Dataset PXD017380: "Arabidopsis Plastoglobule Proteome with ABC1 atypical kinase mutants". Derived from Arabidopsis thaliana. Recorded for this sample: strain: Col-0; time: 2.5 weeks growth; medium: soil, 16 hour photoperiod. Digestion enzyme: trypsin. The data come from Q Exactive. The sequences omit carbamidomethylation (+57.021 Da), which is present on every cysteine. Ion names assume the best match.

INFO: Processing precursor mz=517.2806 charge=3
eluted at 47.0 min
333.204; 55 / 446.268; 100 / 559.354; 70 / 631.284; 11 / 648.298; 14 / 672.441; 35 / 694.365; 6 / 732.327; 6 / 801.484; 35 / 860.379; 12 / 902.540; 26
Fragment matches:
y4 446.268
y5 +L 559.354
y6 +L 672.441
y7 +E 801.484
y8 +T 902.540
b6 648.298
b7-NH3 732.327
b8-H2O 860.379
Peptide candidates:
1) SAFDNLTELLIASR, highly likely
Modified residues: none
Calculated monoisotopic mass: 1548.8148 Da
Precursor error: +3.3 ppm
Cleavages seen: 5 of 13
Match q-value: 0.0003
Neutral mass: 1548.820 Da